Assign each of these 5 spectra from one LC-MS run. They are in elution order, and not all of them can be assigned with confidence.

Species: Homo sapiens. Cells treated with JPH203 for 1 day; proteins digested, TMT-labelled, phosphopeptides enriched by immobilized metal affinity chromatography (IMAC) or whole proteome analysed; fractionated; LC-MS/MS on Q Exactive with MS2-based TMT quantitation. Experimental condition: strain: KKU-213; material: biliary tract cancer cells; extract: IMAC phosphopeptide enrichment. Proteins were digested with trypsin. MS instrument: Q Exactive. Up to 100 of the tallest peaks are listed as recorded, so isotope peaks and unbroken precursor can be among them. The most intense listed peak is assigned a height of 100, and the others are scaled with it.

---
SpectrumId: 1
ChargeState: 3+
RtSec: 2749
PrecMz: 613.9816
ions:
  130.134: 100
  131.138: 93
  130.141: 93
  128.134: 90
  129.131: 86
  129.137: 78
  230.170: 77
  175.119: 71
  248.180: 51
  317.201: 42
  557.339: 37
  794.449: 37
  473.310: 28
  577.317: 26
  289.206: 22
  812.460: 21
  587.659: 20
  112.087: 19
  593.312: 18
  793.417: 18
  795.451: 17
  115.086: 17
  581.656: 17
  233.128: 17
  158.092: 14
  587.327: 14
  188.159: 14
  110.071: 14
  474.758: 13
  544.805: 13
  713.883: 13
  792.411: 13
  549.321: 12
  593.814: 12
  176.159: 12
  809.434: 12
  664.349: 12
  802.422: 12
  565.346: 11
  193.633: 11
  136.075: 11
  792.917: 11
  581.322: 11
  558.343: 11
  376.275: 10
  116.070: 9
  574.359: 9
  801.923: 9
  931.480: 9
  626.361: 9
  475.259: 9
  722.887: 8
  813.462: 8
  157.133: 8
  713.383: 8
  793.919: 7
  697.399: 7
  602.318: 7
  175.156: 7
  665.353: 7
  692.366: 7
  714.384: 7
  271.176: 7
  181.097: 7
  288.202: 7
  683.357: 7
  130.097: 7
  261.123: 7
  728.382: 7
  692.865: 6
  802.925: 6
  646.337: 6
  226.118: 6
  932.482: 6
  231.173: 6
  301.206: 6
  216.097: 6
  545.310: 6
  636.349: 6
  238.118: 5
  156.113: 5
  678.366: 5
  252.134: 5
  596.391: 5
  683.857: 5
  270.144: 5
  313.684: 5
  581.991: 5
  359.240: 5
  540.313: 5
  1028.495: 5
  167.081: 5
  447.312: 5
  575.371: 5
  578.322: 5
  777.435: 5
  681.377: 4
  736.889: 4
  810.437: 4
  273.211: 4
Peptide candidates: {"[TMT6plex]-SPYSQRPAS[Phospho]PTAIR": "99%"}
Modifications: a TMT 6/10/11-plex tag on the N-terminus and phosphorylation on S9
Molecular formula: C74[13C]4H128N22[15N]O26P
Matched intensity: 70%
Taxon: Homo sapiens
Assigned peaks:
| m/z | ion |
|---|---|
| 112.087 | immonium R-17 |
| 128.134 | reporter |
| 129.131 | reporter |
| 129.137 | reporter |
| 130.134 | reporter |
| 130.141 | reporter |
| 131.138 | reporter |
| 136.075 | immonium Y |
| 158.092 | y(1)-17 |
| 175.119 | y(1) |
| 230.170 | tag ion |
| 231.173 | tag ion isotope |
| 252.134 | PTA-18 internal |
| 270.144 | PTA internal |
| 271.176 | y(2)-17 |
| 288.202 | y(2) |
| 289.206 | a(1) |
| 313.684 | y(6)-98^2 |
| 317.201 | b(1) |
| 359.240 | y(3) |
| 474.758 | b(6)^2 |
| 475.259 | b(6)^2 isotope |
| 540.313 | y(5)-17 |
| 549.321 | a(3) |
| 557.339 | y(5) |
| 558.343 | y(5) isotope |
| 577.317 | b(3) |
| 578.322 | b(3) isotope |
| 581.322 | precursor-98^3 |
| 581.656 | precursor-98^3 isotope |
| 581.991 | precursor-98^3 2nd isotope |
| 593.312 | b(9)-98^2 |
| 593.814 | b(9)-98^2 isotope |
| 626.361 | y(6)-98 |
| 636.349 | a(4) |
| 646.337 | b(4)-18 |
| 664.349 | b(4) |
| 665.353 | b(4) isotope |
| 692.366 | b(11)-98^2 |
| 692.865 | b(11)-98^2 isotope |
| 697.399 | y(7)-98 |
| 713.383 | y(13)-98^2 |
| 713.883 | y(13)-98^2 isotope |
| 714.384 | y(13)-98^2 2nd isotope |
| 792.411 | b(5) |
| 794.449 | y(8)-98 |
| 795.451 | y(8)-98 isotope |
| 931.480 | b(6)-17 |
| 932.482 | b(6)-17 isotope |

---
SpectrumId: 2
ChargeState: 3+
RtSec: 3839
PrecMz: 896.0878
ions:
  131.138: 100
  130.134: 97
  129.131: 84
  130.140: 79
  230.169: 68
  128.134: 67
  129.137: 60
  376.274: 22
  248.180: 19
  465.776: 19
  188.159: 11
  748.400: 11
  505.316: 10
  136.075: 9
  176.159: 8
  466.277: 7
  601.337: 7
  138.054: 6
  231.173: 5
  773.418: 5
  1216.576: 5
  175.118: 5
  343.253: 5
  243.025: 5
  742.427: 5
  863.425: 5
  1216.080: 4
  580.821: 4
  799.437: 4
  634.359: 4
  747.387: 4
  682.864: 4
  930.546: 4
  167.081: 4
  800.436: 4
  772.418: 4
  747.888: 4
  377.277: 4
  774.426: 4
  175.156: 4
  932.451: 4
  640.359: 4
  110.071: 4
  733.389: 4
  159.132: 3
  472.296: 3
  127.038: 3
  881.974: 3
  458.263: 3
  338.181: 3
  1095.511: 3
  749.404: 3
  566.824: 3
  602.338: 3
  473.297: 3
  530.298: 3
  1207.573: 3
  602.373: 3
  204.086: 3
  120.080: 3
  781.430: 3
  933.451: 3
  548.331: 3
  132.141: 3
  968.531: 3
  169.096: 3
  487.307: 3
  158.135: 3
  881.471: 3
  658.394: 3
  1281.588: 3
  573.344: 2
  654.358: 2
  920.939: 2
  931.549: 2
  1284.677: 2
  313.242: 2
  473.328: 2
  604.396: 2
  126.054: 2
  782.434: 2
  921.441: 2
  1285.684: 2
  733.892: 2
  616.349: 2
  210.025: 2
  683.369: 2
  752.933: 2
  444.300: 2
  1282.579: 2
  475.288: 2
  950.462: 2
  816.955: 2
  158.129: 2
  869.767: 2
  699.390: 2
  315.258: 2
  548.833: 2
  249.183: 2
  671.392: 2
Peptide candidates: {"[TMT6plex]-PMK[TMT6plex]DETFGEYS[Phospho]DNEEK[TMT6plex]": "98%"}
Modifications: a TMT 6/10/11-plex tag on the N-terminus, a TMT 6/10/11-plex tag on K3, phosphorylation on S11 and a TMT 6/10/11-plex tag on K16
Molecular formula: C105[13C]12H180N22[15N]3O42PS
Matched intensity: 76%
Assigned peaks:
| m/z | ion |
|---|---|
| 120.080 | immonium F |
| 128.134 | reporter |
| 129.131 | reporter |
| 129.137 | reporter |
| 130.134 | reporter |
| 130.140 | reporter |
| 131.138 | reporter |
| 132.141 | reporter isotope |
| 136.075 | immonium Y |
| 230.169 | tag ion |
| 231.173 | tag ion isotope |
| 376.274 | y(1) |
| 377.277 | y(1) isotope |
| 458.263 | b(2) |
| 465.776 | b(4)^2 |
| 466.277 | b(4)^2 isotope |
| 487.307 | y(2)-18 |
| 505.316 | y(2) |
| 530.298 | b(5)^2 |
| 580.821 | b(6)^2 |
| 616.349 | y(3)-18 |
| 634.359 | y(3) |
| 654.358 | b(7)^2 |
| 682.864 | b(8)^2 |
| 683.369 | b(8)^2 isotope |
| 747.387 | b(9)^2 |
| 747.888 | b(9)^2 isotope |
| 748.400 | y(4) |
| 749.404 | y(4) isotope |
| 863.425 | y(5) |
| 920.939 | b(12)-98^2 |
| 921.441 | b(12)-98^2 isotope |
| 930.546 | b(4) |
| 931.549 | b(4) isotope |
| 932.451 | y(6)-98 |
| 933.451 | y(6)-98 isotope |
| 1095.511 | y(7)-98 |
| 1281.588 | y(9)-98 |

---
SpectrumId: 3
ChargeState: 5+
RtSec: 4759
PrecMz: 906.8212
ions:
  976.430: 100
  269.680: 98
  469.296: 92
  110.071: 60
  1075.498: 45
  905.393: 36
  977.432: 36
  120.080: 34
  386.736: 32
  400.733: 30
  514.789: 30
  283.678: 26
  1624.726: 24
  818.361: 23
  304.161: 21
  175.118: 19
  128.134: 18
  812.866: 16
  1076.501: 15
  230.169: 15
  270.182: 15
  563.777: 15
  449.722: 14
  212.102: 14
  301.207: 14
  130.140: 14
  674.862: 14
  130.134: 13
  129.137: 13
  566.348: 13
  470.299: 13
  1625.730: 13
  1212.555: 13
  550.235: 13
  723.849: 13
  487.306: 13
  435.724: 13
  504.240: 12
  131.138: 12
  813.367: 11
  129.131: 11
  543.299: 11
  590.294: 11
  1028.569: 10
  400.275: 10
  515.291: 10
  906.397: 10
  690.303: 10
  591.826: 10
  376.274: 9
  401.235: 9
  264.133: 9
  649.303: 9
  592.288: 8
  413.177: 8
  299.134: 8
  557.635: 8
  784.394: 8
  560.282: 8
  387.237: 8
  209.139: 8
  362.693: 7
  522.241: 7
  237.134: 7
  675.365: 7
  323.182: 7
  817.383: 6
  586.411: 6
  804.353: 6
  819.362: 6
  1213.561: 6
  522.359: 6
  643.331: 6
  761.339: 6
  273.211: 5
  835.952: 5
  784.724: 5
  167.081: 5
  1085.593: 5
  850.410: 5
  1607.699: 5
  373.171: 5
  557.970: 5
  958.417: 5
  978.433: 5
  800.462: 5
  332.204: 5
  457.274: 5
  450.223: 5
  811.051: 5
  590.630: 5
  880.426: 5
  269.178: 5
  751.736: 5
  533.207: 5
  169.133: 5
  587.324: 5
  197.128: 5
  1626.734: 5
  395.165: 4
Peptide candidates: {"[TMT6plex]-AVS[Phospho]PPHLDGPPS[Phospho]PRS[Phospho]PVIGSEVFLPNSNHVASGAGEAEER": "70%", "[TMT6plex]-AVS[Phospho]PPHLDGPPS[Phospho]PRSPVIGS[Phospho]EVFLPNSNHVASGAGEAEER": "20%", "[TMT6plex]-AVS[Phospho]PPHLDGPPSPRS[Phospho]PVIGS[Phospho]EVFLPNSNHVASGAGEAEER": "5%"}
The doubt is over which residue is modified.
Taxon: Homo sapiens
Assigned peaks (top candidate):
| m/z | ion |
|---|---|
| 110.071 | immonium H |
| 120.080 | immonium F |
| 128.134 | reporter |
| 129.131 | reporter |
| 129.137 | reporter |
| 130.134 | reporter |
| 130.140 | reporter |
| 131.138 | reporter |
| 169.133 | PV-28 internal |
| 175.118 | y(1) |
| 197.128 | PV internal |
| 209.139 | HV-28 internal |
| 212.102 | PN internal |
| 230.169 | tag ion |
| 237.134 | HV internal |
| 270.182 | VIG internal |
| 273.211 | a(1) |
| 299.134 | PNS internal |
| 301.207 | b(1) |
| 304.161 | y(2) |
| 373.171 | GSEV internal |
| 400.275 | b(2) |
| 400.733 | b(6)-98^2 |
| 401.235 | b(6)-98^2 isotope |
| 413.177 | PNSN internal |
| 449.722 | b(6)^2 |
| 450.223 | b(6)^2 isotope |
| 457.274 | b(7)-98^2 |
| 469.296 | b(3)-98 |
| 470.299 | b(3)-98 isotope |
| 504.240 | y(4) |
| 514.789 | b(8)-98^2 |
| 515.291 | b(8)-98^2 isotope |
| 543.299 | b(9)-98^2 |
| 550.235 | PNSNH internal |
| 560.282 | PPHLD internal |
| 563.777 | b(8)^2 |
| 566.348 | b(4)-98 |
| 591.826 | b(10)-98^2 |
| 592.288 | b(9)^2 |
| 649.303 | PNSNHV internal |
| 690.303 | y(6) |
| 723.849 | b(12)-98^2 |
| 761.339 | y(7) |
| 800.462 | b(6)-98 |
| 804.353 | y(16)-17^2 |
| 812.866 | y(16)^2 |
| 813.367 | y(16)^2 isotope |
| 818.361 | y(8) |
| 819.362 | y(8) isotope |
| 880.426 | b(6)-18 |
| 958.417 | y(10)-18 |
| 976.430 | y(10) |
| 977.432 | y(10) isotope |
| 978.433 | y(10) 2nd isotope |
| 1028.569 | b(8)-98 |
| 1075.498 | y(11) |
| 1076.501 | y(11) isotope |
| 1085.593 | b(9)-98 |
| 1212.555 | y(12) |
| 1213.561 | y(12) isotope |
| 1607.699 | y(16)-17 |
| 1624.726 | y(16) |
| 1625.730 | y(16) isotope |
| 1626.734 | y(16) 2nd isotope |

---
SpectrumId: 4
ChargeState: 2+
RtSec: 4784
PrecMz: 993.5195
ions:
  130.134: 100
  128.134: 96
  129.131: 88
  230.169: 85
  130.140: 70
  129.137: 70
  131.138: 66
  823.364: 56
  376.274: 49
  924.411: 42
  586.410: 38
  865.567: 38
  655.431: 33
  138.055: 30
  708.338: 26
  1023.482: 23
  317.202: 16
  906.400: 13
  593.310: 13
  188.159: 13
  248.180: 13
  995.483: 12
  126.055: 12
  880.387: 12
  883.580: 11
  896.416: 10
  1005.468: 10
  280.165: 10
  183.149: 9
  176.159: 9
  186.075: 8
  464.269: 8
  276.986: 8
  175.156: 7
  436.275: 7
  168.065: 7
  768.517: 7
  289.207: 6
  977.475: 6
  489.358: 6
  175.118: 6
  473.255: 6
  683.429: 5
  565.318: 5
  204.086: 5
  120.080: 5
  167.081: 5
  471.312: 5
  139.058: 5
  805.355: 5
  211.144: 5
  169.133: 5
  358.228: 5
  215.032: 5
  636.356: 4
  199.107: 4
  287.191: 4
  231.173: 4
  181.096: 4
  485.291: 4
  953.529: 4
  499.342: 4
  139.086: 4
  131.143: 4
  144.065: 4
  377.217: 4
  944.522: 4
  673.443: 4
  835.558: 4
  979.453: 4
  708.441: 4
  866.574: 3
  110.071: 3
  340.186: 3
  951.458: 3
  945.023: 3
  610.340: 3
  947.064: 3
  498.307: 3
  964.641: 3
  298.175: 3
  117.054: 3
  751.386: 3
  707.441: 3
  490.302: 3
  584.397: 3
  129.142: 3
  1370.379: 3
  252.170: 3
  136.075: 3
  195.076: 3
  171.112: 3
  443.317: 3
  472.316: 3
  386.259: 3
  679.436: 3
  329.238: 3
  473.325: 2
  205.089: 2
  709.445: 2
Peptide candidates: {"[TMT6plex]-SFEDDTVPLS[Phospho]PLK[TMT6plex]": "99%"}
Modifications: a TMT 6/10/11-plex tag on the N-terminus, phosphorylation on S10 and a TMT 6/10/11-plex tag on K13
Molecular formula: C81[13C]8H143N16[15N]2O30P
Matched intensity: 77%
Taxon: Homo sapiens
Assigned peaks:
| m/z | ion |
|---|---|
| 120.080 | immonium F |
| 128.134 | reporter |
| 129.131 | reporter |
| 129.137 | reporter |
| 129.142 | reporter |
| 130.134 | reporter |
| 130.140 | reporter |
| 131.138 | reporter |
| 131.143 | reporter |
| 183.149 | PL-28 internal |
| 211.144 | PL internal |
| 230.169 | tag ion |
| 231.173 | tag ion isotope |
| 280.165 | TVP-18 internal |
| 289.207 | a(1) |
| 298.175 | TVP internal |
| 317.202 | b(1) |
| 376.274 | y(1) |
| 436.275 | a(2) |
| 464.269 | b(2) |
| 489.358 | y(2) |
| 565.318 | a(3) |
| 586.410 | y(3) |
| 593.310 | b(3) |
| 655.431 | y(4)-98 |
| 708.338 | b(4) |
| 768.517 | y(5)-98 |
| 805.355 | b(5)-18 |
| 823.364 | b(5) |
| 865.567 | y(6)-98 |
| 866.574 | y(6)-98 isotope |
| 896.416 | a(6) |
| 906.400 | b(6)-18 |
| 924.411 | b(6) |
| 944.522 | precursor-98^2 |
| 945.023 | precursor-98^2 isotope |
| 964.641 | y(7)-98 |
| 995.483 | a(7) |
| 1005.468 | b(7)-18 |
| 1023.482 | b(7) |

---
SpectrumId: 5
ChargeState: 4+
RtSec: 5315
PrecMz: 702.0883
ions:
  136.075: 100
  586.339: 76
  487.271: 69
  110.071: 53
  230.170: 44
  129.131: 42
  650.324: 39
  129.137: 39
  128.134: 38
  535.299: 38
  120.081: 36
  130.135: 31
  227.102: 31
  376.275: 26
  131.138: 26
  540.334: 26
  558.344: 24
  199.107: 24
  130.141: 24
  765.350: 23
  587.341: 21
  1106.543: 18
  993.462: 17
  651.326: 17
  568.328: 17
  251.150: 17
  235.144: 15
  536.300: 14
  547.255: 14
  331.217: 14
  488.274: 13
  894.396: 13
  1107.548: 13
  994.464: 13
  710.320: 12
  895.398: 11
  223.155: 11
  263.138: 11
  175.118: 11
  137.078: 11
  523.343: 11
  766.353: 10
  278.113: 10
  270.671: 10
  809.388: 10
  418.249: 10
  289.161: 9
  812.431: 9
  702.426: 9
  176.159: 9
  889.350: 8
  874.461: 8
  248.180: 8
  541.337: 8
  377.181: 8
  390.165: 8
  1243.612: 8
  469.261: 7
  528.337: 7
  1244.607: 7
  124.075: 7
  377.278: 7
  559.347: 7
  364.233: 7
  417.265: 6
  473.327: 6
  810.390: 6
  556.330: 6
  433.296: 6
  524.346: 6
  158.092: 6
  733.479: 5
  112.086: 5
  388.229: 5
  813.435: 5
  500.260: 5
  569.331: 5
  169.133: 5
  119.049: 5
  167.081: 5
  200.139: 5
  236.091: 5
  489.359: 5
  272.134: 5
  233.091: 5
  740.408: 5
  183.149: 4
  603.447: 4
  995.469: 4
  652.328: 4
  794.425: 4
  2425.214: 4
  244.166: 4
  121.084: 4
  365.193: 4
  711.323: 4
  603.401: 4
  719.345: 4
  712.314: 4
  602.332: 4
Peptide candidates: {"[TMT6plex]-TSS[Phospho]VPEYVYNLHLVEN[Deamidated]DFVGGR": "90%"}
Modifications: a TMT 6/10/11-plex tag on the N-terminus, phosphorylation on S3 and deamidation on N16
Molecular formula: C120[13C]4H187N29[15N]O42P
Matched intensity: 75%
Taxon: Homo sapiens
Assigned peaks:
| m/z | ion |
|---|---|
| 110.071 | immonium H |
| 112.086 | immonium R-17 |
| 120.081 | immonium F |
| 121.084 | immonium F isotope |
| 128.134 | reporter |
| 129.131 | reporter |
| 129.137 | reporter |
| 130.135 | reporter |
| 130.141 | reporter |
| 131.138 | reporter |
| 136.075 | immonium Y |
| 137.078 | immonium Y isotope |
| 158.092 | y(1)-17 |
| 175.118 | y(1) |
| 199.107 | PE-28 internal |
| 223.155 | LH-28 internal |
| 227.102 | PE internal |
| 230.170 | tag ion |
| 235.144 | YV-28 internal |
| 251.150 | LH internal |
| 263.138 | YV internal |
| 272.134 | y(3)-17 |
| 278.113 | YN internal |
| 289.161 | y(3) |
| 331.217 | b(1) |
| 364.233 | LHL internal |
| 365.193 | NLH internal |
| 377.181 | VYN internal |
| 388.229 | y(4) |
| 390.165 | PEY internal |
| 418.249 | b(2) |
| 487.271 | b(3)-98 |
| 488.274 | b(3)-98 isotope |
| 535.299 | y(5) |
| 536.300 | y(5) isotope |
| 586.339 | b(4)-98 |
| 587.341 | b(4)-98 isotope |
| 650.324 | y(6) |
| 651.326 | y(6) isotope |
| 652.328 | y(6) 2nd isotope |
| 765.350 | y(7) |
| 766.353 | y(7) isotope |
| 812.431 | b(6)-98 |
| 813.435 | b(6)-98 isotope |
| 894.396 | y(8) |
| 895.398 | y(8) isotope |
| 993.462 | y(9) |
| 994.464 | y(9) isotope |
| 995.469 | y(9) 2nd isotope |
| 1106.543 | y(10) |
| 1107.548 | y(10) isotope |
| 1243.612 | y(11) |
| 1244.607 | y(11) isotope |